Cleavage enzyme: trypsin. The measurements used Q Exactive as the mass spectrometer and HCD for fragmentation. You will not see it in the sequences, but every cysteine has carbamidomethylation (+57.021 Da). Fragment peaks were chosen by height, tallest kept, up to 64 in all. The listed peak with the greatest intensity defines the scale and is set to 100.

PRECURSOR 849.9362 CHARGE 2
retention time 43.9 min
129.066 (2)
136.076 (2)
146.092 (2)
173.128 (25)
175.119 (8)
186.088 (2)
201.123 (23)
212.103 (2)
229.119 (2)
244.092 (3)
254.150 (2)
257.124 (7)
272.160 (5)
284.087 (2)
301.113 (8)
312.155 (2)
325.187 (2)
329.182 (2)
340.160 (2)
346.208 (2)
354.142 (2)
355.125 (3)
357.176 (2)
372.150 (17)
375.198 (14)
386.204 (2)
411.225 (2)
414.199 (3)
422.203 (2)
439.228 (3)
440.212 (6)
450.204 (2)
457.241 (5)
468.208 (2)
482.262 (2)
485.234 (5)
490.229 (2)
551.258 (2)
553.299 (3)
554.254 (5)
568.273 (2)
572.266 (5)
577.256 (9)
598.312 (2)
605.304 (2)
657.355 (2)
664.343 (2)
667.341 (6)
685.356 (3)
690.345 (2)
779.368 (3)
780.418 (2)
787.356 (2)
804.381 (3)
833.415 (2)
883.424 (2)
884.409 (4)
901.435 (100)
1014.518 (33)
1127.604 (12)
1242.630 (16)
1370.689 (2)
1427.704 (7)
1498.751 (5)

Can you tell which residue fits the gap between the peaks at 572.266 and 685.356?
gap=113.090; residue=leucine or isoleucine (L/I); residue mass=113.084

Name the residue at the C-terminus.
Arginine, i.e. R.

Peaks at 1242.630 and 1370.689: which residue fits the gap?
The spacing of 128.059 matches glutamine (Q), whose residue mass is 128.059.

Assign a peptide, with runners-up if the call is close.
TVAGQDILPNISDAER
Estimated probability: 99%

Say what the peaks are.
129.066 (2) int. AG
136.076 (2) ?
146.092 (2) ?
173.128 (25) a2
175.119 (8) y1
186.088 (2) int. GQ
201.123 (23) b2
212.103 (2) int. PN
229.119 (2) int. DI
244.092 (3) int. QD
254.150 (2) b3-H2O
257.124 (7) int. AGQ
272.160 (5) b3
284.087 (2) ?
301.113 (8) int. GQD
312.155 (2) ?
325.187 (2) int. LPN
329.182 (2) b4
340.160 (2) ?
346.208 (2) ?
354.142 (2) ?
355.125 (3) ?
357.176 (2) int. QDI
372.150 (17) int. AGQD
375.198 (14) y3
386.204 (2) ?
411.225 (2) ?
414.199 (3) int. GQDI
422.203 (2) ?
439.228 (3) b5-H2O
440.212 (6) b5-NH3
450.204 (2) ?
457.241 (5) b5
468.208 (2) ?
482.262 (2) ?
485.234 (5) ?
490.229 (2) y4
551.258 (2) ?
553.299 (3) ?
554.254 (5) b6-H2O
568.273 (2) ?
572.266 (5) b6
577.256 (9) y5
598.312 (2) ?
605.304 (2) ?
657.355 (2) a7
664.343 (2) ?
667.341 (6) b7-H2O
685.356 (3) b7
690.345 (2) y6
779.368 (3) ?
780.418 (2) b8-H2O
787.356 (2) y7-NH3
804.381 (3) y7
833.415 (2) ?
883.424 (2) y8-H2O
884.409 (4) y8-NH3
901.435 (100) y8
1014.518 (33) y9
1127.604 (12) y10
1242.630 (16) y11
1370.689 (2) y12
1427.704 (7) y13
1498.751 (5) y14

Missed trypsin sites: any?
No missed cleavages.

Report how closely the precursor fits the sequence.
Theory gives m/z 849.9365; the error is then -0.3 ppm.

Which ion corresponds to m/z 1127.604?
m/z 1127.604 is due to y10, that is, the last 10 residues (ILPNISDAER), charge 1+.